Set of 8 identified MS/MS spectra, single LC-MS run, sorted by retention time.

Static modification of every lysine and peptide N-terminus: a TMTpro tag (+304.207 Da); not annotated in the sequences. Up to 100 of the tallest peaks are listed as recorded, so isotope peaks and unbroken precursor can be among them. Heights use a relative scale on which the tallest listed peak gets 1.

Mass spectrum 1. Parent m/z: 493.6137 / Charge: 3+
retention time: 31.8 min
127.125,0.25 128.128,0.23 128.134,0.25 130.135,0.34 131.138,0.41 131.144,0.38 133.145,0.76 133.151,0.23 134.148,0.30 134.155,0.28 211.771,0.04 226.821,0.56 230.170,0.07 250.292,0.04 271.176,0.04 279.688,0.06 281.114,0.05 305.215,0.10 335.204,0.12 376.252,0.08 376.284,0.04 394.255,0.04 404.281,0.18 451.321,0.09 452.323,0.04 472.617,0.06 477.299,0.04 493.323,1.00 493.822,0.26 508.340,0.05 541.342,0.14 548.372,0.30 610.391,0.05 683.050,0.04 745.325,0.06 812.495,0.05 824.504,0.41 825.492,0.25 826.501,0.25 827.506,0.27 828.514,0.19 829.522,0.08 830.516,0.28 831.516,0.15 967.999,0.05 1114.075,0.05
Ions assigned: 451.321 = y1, 548.372 = y2, 404.281 = b1, 541.342 = b2, 271.176 = b2²⁺, 335.204 = b3²⁺, 376.284 = a1, 305.215 = tag ion, 127.125 = reporter ion, 128.128 = reporter ion, 128.134 = reporter ion, 130.135 = reporter ion, 131.138 = reporter ion, 131.144 = reporter ion, 133.145 = reporter ion, 133.151 = reporter ion, 134.148 = reporter ion, 134.155 = reporter ion, 452.323 = y1 iso1
Proposed peptide: VHQM[Oxidation]DPK - confident
Chemical formula: C52[13C]14H109N13[15N]4O18S; Error: -1.1 ppm; Share of listed intensity explained: 50%

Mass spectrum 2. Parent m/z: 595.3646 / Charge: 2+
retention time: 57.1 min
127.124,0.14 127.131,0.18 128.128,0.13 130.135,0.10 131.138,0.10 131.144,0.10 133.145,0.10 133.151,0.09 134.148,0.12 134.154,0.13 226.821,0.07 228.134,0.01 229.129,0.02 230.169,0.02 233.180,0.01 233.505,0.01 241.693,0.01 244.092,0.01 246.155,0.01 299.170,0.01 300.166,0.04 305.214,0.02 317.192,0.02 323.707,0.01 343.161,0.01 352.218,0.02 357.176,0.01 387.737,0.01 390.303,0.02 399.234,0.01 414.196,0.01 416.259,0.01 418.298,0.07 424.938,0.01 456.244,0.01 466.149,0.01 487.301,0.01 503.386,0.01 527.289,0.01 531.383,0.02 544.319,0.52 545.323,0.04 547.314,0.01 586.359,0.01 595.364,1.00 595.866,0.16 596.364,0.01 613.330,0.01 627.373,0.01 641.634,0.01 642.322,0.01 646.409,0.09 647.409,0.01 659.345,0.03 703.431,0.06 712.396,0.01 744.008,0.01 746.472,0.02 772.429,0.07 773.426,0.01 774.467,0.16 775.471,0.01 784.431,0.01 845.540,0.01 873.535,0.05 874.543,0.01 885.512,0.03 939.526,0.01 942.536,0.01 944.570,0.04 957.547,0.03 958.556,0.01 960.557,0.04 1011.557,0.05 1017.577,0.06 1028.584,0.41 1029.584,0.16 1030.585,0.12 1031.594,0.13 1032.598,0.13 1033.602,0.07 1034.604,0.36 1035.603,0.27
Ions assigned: 246.155 = y2, 317.192 = y3, 416.259 = y4, 487.301 = y5, 544.319 = y6, 659.345 = y7, 772.429 = y8, 418.298 = b1, 531.383 = b2, 646.409 = b3, 703.431 = b4, 774.467 = b5, 873.535 = b6, 944.570 = b7, 229.129 = y2-NH3, 300.166 = y3-NH3, 399.234 = y4-NH3, 527.289 = y6-NH3, 642.322 = y7-NH3, 390.303 = a1, 503.386 = a2, 746.472 = a5, 845.540 = a6, 586.359 = parent-H2O²⁺, 595.364 = parent²⁺, 228.134 = GAV internal, 244.092 = DGA internal, 299.170 = GAVA internal, 343.161 = DGAV internal, 357.176 = IDGA internal, 305.214 = tag ion, 127.124 = reporter ion, 127.131 = reporter ion, 128.128 = reporter ion, 130.135 = reporter ion, 131.138 = reporter ion, 131.144 = reporter ion, 133.145 = reporter ion, 133.151 = reporter ion, 134.148 = reporter ion, 134.154 = reporter ion, 545.323 = y6 iso1, 595.866 = parent²⁺ iso1, 596.364 = parent²⁺ iso2, 647.409 = b3 iso1, 773.426 = y8 iso1, 775.471 = b5 iso1, 874.543 = b6 iso1
Proposed peptide: LIDGAVAAR - confident
Chemical formula: C46[13C]7H93N13[15N]2O15; Error: -0.4 ppm; Share of listed intensity explained: 64%; Protein match: Dihydrolipoamide acetyltransferase component of pyruvate dehydrogenase complex (pdhC, Q6MPR6)

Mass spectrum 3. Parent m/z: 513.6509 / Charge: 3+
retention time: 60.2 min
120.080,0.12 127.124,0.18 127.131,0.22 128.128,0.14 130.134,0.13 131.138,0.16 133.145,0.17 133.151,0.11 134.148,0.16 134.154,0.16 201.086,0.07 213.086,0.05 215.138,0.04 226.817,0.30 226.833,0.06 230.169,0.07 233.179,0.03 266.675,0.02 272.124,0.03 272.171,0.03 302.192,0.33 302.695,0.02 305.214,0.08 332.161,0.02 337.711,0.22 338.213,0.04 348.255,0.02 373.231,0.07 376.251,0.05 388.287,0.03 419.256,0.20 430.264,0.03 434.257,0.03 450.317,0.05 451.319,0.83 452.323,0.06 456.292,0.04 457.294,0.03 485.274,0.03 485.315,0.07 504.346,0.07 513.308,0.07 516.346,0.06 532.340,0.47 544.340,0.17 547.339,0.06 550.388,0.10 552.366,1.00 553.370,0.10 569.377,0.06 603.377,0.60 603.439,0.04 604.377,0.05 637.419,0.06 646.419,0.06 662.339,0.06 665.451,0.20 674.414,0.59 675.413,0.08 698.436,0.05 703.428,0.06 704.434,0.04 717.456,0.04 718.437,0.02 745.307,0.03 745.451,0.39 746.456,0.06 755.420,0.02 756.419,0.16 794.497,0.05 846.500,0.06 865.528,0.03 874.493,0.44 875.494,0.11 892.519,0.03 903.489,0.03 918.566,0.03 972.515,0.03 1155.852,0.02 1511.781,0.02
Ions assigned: 451.319 = y1, 552.366 = y2, 665.451 = y3, 794.497 = y4, 865.528 = y5, 419.256 = b1, 532.340 = b2, 603.377 = b3, 674.414 = b4, 745.451 = b5, 874.493 = b6, 504.346 = a2, 646.419 = a4, 717.456 = a5, 846.500 = a6, 201.086 = AE internal, 215.138 = IT internal, 272.124 = AAE internal, 305.214 = tag ion, 127.124 = reporter ion, 127.131 = reporter ion, 128.128 = reporter ion, 130.134 = reporter ion, 131.138 = reporter ion, 133.145 = reporter ion, 133.151 = reporter ion, 134.148 = reporter ion, 134.154 = reporter ion, 452.323 = y1 iso1, 553.370 = y2 iso1, 604.377 = b3 iso1, 675.413 = b4 iso1, 746.456 = b5 iso1, 875.494 = b6 iso1
Proposed peptide: NLAAAEITK - confident
Chemical formula: C56[13C]14H121N13[15N]4O20; Error: -1.0 ppm; Share of listed intensity explained: 71%; Protein match: ABC-type maltose transport, ATP binding protein (malK, Q6MNM2)

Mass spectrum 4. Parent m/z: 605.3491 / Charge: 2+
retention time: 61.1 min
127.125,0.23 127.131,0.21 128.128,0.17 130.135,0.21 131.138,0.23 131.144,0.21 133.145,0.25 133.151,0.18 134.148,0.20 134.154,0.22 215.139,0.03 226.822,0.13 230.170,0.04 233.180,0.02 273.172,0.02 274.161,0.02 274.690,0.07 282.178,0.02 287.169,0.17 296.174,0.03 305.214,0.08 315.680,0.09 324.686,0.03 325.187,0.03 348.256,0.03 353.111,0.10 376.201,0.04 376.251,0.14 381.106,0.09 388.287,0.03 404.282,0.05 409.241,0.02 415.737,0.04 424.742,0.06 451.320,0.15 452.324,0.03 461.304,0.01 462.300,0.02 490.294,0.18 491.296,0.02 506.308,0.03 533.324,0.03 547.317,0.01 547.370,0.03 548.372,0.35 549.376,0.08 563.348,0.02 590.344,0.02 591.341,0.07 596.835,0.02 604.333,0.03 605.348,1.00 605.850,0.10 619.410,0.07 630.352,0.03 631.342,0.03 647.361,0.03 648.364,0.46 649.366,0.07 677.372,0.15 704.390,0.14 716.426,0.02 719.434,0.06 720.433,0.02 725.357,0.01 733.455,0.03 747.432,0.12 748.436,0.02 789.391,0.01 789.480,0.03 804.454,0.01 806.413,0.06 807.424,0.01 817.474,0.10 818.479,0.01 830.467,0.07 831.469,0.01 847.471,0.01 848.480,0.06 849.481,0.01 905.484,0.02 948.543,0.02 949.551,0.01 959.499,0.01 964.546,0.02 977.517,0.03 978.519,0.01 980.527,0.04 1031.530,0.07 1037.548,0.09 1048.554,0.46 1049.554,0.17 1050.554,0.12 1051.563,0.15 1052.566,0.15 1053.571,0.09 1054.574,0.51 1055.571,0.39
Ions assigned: 506.308 = y4, 677.372 = y6, 806.413 = y7, 404.282 = b1, 533.324 = b2, 590.344 = b3, 704.390 = b4, 817.474 = b5, 964.546 = b6, 376.201 = y3-NH3, 789.391 = y7-NH3, 789.480 = a5, 596.835 = parent-NH3²⁺, 605.348 = parent²⁺, 305.214 = tag ion, 127.125 = reporter ion, 127.131 = reporter ion, 128.128 = reporter ion, 130.135 = reporter ion, 131.138 = reporter ion, 131.144 = reporter ion, 133.145 = reporter ion, 133.151 = reporter ion, 134.148 = reporter ion, 134.154 = reporter ion, 605.850 = parent²⁺ iso1, 818.479 = b5 iso1
Proposed peptide: VEGNLFAR - probable
Chemical formula: C48[13C]7H89N13[15N]2O15; Error: -0.1 ppm; Share of listed intensity explained: 41%; Protein match: Cell shape determination protein CcmA (Bd3904, Q6MGM1)

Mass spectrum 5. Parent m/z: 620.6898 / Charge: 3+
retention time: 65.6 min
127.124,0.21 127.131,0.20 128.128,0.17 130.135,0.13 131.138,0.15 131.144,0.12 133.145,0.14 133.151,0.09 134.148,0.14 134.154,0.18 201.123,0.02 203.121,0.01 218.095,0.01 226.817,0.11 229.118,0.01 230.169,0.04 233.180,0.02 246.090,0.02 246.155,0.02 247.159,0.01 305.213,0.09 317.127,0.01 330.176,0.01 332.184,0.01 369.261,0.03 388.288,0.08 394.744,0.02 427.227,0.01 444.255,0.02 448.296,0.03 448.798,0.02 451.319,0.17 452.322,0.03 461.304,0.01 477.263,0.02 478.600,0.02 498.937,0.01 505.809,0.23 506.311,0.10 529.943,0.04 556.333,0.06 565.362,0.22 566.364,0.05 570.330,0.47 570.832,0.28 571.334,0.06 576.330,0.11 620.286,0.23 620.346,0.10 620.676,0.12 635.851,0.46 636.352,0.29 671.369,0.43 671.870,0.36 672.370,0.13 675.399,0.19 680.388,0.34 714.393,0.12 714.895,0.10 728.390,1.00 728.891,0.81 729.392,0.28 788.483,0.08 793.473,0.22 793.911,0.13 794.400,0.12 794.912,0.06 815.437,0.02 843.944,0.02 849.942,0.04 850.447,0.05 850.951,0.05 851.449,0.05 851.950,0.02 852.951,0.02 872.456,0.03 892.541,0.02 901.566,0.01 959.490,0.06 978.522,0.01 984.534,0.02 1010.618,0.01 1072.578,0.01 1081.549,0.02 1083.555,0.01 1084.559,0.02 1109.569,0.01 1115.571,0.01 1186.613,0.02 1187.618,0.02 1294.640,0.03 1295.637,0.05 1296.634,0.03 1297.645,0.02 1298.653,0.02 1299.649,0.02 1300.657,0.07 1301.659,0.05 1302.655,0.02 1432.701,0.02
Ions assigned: 444.255 = y4, 815.437 = y8, 872.456 = y9, 959.490 = y10, 1072.578 = y11, 477.263 = b2, 576.330 = b3, 675.399 = b4, 788.483 = b5, 901.566 = b6, 330.176 = y3-NH3, 427.227 = y4-NH3, 305.213 = tag ion, 127.124 = reporter ion, 127.131 = reporter ion, 128.128 = reporter ion, 130.135 = reporter ion, 131.138 = reporter ion, 131.144 = reporter ion, 133.145 = reporter ion, 133.151 = reporter ion, 134.148 = reporter ion, 134.154 = reporter ion
Proposed peptide: GDVVILSGNVASPATR - probable
Chemical formula: C74[13C]7H139N21[15N]2O26; Error: +2.1 ppm; Share of listed intensity explained: 21%; Protein match: Molybdopterin oxidoreductase, iron-sulfur binding subunit (hmoA, Q6MML9)

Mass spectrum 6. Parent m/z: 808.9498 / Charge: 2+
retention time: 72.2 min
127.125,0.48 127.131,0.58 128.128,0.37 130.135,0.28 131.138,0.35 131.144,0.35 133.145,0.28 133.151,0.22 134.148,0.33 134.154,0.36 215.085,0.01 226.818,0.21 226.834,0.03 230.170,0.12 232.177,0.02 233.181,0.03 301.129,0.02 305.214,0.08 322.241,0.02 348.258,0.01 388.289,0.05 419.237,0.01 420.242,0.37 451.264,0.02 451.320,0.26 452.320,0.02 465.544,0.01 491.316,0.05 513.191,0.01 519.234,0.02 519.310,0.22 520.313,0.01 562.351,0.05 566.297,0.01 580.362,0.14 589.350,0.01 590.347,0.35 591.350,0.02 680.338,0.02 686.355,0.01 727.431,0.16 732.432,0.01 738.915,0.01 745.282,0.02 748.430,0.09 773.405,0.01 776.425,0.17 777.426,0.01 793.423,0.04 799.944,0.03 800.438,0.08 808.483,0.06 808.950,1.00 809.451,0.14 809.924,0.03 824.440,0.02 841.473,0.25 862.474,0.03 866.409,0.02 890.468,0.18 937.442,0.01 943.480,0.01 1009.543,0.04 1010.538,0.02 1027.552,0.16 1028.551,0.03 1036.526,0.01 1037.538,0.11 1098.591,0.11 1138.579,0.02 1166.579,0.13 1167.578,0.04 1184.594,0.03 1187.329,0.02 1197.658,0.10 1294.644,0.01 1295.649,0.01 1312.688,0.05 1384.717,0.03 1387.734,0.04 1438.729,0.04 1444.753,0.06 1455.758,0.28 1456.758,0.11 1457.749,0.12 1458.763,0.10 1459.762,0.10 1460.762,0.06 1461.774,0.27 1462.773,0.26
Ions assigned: 451.320 = y1, 580.362 = y2, 727.431 = y3, 841.473 = y4, 1027.552 = y5, 1098.591 = y6, 1197.658 = y7, 420.242 = b1, 519.310 = b2, 590.347 = b3, 776.425 = b4, 890.468 = b5, 1037.538 = b6, 1166.579 = b7, 824.440 = y4-NH3, 1009.543 = y5-H2O, 491.316 = a2, 562.351 = a3, 748.430 = a4, 862.474 = a5, 1138.579 = a7, 799.944 = parent-H2O²⁺, 800.438 = parent-NH3²⁺, 808.950 = parent²⁺, 301.129 = WN internal, 519.234 = AWNF internal, 305.214 = tag ion, 127.125 = reporter ion, 127.131 = reporter ion, 128.128 = reporter ion, 130.135 = reporter ion, 131.138 = reporter ion, 131.144 = reporter ion, 133.145 = reporter ion, 133.151 = reporter ion, 134.148 = reporter ion, 134.154 = reporter ion, 452.320 = y1 iso1, 520.313 = b2 iso1, 591.350 = b3 iso1, 777.426 = b4 iso1, 809.451 = parent²⁺ iso1, 1010.538 = y5-H2O iso1, 1028.551 = y5 iso1, 1167.578 = b7 iso1
Proposed peptide: DVAWNFEK - confident
Chemical formula: C63[13C]14H115N13[15N]4O20; Error: -0.3 ppm; Share of listed intensity explained: 77%; Protein match: Glutathione peroxidase (bsaA, Q6MLR0)
Likely also present: FATSDLNDLYR, charge 2, m/z 809.92; its peaks: 451.264 = y3, 566.297 = y4, 680.338 = y5, 793.423 = y6

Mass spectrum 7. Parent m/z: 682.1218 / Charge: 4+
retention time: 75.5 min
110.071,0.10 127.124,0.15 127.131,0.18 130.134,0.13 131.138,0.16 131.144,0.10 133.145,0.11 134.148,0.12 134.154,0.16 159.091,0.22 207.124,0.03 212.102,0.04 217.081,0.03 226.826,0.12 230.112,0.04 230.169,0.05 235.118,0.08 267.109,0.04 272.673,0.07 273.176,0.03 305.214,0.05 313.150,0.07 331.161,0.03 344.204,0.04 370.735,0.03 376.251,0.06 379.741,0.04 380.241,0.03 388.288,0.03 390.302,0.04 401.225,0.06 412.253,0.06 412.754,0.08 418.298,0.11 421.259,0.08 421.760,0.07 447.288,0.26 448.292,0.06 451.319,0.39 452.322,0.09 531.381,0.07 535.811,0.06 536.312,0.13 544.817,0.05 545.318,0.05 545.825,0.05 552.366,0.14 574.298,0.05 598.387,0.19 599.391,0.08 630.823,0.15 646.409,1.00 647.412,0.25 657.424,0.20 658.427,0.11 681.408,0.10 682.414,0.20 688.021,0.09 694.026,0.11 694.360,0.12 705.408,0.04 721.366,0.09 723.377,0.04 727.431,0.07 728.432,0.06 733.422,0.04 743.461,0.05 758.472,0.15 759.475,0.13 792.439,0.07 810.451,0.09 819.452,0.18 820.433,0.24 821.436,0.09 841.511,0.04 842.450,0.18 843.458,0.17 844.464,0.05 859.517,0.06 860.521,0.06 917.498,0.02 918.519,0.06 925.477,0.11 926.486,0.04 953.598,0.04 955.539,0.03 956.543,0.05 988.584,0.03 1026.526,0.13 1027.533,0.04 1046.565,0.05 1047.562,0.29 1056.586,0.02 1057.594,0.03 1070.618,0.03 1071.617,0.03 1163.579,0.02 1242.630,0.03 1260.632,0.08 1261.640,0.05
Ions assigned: 451.319 = y1, 552.366 = y2, 810.451 = y4, 925.477 = y5, 1026.526 = y6, 1163.579 = y7, 1260.632 = y8, 630.823 = y8²⁺, 694.026 = y15³⁺, 418.298 = b1, 531.381 = b2, 646.409 = b3, 743.461 = b4, 953.598 = b6, 733.422 = b10²⁺, 792.439 = y4-H2O, 1242.630 = y8-H2O, 390.302 = a1, 574.298 = PPLHE internal, 721.366 = PPLHEF internal, 723.377 = PLHEFV internal, 110.071 = imm H, 305.214 = tag ion, 127.124 = reporter ion, 127.131 = reporter ion, 130.134 = reporter ion, 131.138 = reporter ion, 131.144 = reporter ion, 133.145 = reporter ion, 134.148 = reporter ion, 134.154 = reporter ion, 452.322 = y1 iso1, 647.412 = b3 iso1, 694.360 = y15³⁺ iso1, 926.486 = y5 iso1, 1027.533 = y6 iso1, 1261.640 = y8 iso1
Proposed peptide: LLDPPLHEFVPHTDEETK - confident
Chemical formula: C112[13C]14H195N25[15N]4O37; Error: -1.4 ppm; Share of listed intensity explained: 47%; Protein match: Pyruvate, phosphate dikinase (ppdK, Q6MNT6)
Likely also present: AAPLTTQTIDEFK, charge 3, m/z 681.73; its peaks: 447.288 = b2, 598.387 = y2, 657.424 = b4, 727.431 = y3, 758.472 = b5, 859.517 = b6, 955.539 = y5, 1056.586 = y6

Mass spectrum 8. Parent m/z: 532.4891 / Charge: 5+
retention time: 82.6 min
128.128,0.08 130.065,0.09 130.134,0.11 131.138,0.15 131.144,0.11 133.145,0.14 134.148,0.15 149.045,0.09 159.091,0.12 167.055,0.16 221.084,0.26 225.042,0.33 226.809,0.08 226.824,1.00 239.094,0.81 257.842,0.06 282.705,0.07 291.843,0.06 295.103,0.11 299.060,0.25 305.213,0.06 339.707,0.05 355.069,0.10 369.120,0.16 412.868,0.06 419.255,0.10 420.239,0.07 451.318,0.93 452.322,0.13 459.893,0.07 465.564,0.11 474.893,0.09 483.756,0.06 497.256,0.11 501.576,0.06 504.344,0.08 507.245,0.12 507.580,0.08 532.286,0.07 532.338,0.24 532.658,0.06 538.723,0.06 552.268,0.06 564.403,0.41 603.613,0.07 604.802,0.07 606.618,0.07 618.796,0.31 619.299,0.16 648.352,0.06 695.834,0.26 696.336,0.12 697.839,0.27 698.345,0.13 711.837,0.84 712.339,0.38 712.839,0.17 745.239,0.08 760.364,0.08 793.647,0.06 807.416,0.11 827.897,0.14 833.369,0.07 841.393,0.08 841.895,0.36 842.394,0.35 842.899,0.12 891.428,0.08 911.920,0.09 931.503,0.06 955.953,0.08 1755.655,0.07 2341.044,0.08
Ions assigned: 451.318 = y1, 564.403 = y2, 282.705 = y2²⁺, 420.239 = b1, 648.352 = b3, 497.256 = b6²⁺, 618.796 = b8²⁺, 412.868 = b8³⁺, 711.837 = b9²⁺, 474.893 = b9³⁺, 760.364 = b10²⁺, 507.245 = b10³⁺, 841.895 = b11²⁺, 891.428 = b12²⁺, 955.953 = b13²⁺, 159.091 = imm W, 305.213 = tag ion, 128.128 = reporter ion, 130.134 = reporter ion, 131.138 = reporter ion, 131.144 = reporter ion, 133.145 = reporter ion, 134.148 = reporter ion, 452.322 = y1 iso1, 507.580 = b10³⁺ iso1, 619.299 = b8²⁺ iso1, 712.339 = b9²⁺ iso1, 712.839 = b9²⁺ iso2, 842.394 = b11²⁺ iso1, 842.899 = b11²⁺ iso2
Proposed peptide: DLDHAHENWPYVEALLK - confident
Chemical formula: C110[13C]14H186N26[15N]4O34; Error: -0.3 ppm; Share of listed intensity explained: 48%; Protein match: PLD phosphodiesterase domain-containing protein (Bd1257, Q6MNJ6)

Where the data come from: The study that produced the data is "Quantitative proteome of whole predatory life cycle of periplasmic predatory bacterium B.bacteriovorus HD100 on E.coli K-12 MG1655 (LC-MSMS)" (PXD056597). Species of origin: Bdellovibrio bacteriovorus HD100. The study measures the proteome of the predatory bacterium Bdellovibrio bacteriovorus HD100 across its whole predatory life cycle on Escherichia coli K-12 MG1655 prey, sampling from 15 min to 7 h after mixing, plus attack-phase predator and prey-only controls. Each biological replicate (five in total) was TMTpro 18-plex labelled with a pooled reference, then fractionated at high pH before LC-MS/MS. enzyme=trypsin. Instrument: Orbitrap Fusion Lumos.